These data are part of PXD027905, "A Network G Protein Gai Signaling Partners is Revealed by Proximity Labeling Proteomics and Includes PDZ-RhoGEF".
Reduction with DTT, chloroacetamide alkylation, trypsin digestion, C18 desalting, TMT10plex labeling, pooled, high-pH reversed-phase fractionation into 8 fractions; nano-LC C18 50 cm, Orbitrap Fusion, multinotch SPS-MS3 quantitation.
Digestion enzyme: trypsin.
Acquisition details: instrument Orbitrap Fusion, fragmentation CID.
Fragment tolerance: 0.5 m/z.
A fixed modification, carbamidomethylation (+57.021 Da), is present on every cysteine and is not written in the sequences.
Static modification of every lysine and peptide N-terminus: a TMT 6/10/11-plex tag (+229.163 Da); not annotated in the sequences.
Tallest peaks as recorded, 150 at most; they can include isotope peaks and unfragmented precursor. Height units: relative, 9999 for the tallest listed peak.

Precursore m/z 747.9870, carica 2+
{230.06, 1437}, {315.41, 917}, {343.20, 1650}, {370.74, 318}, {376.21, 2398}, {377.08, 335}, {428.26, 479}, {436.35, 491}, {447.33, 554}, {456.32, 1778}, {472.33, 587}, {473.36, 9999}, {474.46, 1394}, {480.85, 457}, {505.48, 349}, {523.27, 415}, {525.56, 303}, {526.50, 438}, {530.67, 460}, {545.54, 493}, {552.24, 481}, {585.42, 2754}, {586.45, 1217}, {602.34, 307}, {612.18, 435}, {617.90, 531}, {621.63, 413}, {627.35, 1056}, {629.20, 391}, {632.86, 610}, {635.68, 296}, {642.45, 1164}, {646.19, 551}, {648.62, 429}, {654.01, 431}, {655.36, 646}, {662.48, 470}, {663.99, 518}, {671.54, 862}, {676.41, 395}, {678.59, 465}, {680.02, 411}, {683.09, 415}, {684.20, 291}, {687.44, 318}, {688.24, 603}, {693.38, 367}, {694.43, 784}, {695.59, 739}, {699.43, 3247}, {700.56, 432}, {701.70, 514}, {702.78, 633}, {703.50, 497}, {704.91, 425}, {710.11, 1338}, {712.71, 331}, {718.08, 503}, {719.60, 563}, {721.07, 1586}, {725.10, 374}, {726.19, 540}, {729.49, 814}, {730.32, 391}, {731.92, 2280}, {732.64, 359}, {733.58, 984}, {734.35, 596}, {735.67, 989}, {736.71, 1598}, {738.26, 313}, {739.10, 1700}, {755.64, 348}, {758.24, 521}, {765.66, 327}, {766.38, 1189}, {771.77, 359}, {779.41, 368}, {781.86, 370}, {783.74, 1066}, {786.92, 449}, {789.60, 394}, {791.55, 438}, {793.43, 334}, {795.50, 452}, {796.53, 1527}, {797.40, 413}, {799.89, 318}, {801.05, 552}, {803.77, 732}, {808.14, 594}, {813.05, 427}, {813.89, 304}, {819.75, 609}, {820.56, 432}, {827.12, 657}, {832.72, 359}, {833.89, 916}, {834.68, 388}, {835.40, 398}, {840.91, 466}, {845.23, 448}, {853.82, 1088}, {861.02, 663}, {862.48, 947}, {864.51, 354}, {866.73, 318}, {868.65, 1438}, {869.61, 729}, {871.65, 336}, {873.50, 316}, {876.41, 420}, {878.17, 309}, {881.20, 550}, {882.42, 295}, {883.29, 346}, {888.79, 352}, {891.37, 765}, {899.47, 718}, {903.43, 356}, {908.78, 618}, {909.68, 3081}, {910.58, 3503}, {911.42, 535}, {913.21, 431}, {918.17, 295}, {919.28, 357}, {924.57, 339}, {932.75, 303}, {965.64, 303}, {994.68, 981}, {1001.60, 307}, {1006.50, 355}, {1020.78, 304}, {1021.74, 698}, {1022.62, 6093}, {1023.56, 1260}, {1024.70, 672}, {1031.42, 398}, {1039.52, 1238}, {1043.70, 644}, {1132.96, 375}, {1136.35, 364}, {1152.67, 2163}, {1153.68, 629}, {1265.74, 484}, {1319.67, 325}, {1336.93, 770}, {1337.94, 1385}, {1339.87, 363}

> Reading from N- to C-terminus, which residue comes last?
Lysine, symbol K.

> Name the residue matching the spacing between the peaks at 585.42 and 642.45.
That is a gap of 57.03, so it matches glycine (G) (residue mass 57.02).

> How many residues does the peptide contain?
Number of residues: 10.

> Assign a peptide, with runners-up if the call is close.
ILEGGPILPK [0.99]

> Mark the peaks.
473.36 y(2), 1022.62 b(8), 910.58 y(7), 699.43 b(5) or y(4), 909.68 b(7), 585.42 b(3), 376.21 y(1), 1152.67 y(9), 456.32 b(2), 739.10 parent-18^2, 343.20 b(1), 796.53 y(5), 474.46 y(2) iso1, 1023.56 b(8) iso1, 1039.52 y(8), 642.45 b(4), 994.68 a(8), 1153.68 y(9) iso1, 911.42 y(7) iso1, 797.40 y(5) iso1, 377.08 y(1) iso1

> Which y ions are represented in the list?
y1, y2, y5, y7, y8 and y9.